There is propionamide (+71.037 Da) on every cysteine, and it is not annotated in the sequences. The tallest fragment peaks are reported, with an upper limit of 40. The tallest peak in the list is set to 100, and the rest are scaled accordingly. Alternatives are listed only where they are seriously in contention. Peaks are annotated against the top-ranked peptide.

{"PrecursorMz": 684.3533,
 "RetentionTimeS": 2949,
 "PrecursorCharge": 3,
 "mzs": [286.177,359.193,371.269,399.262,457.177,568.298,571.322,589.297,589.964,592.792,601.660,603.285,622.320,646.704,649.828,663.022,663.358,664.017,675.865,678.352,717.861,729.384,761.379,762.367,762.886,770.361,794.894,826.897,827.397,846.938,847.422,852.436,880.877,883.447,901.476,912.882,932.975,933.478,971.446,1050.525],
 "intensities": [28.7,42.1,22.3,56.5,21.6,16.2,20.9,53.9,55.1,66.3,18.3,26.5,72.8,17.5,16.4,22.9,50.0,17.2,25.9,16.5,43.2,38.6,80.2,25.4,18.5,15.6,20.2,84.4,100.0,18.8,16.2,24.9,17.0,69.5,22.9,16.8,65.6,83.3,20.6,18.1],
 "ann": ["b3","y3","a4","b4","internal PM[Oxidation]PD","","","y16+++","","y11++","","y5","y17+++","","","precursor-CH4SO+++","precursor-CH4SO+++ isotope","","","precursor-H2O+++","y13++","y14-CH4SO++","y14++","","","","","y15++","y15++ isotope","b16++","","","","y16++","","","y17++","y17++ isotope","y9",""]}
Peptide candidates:
  SVVLMSHLGRPDGVPM[Oxidation]PDK	99%
PTMs: oxidation on M16
Calculated mass: 2050.0340 Da
Mass error: +2.0 ppm
Explained intensity: 74%
Backbone bonds with an ion: 9 of 18
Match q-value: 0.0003
Species: Homo sapiens
Precursor neutral mass: 2050.038 Da

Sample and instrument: Sample species: Homo sapiens. Experimental condition: material: cerebral cortex; clinical group: chronic traumatic encephalopathy; extract: sarkosyl-insoluble fraction. For digestion, trypsin was used. Mass spectrometer used: timsTOF Pro.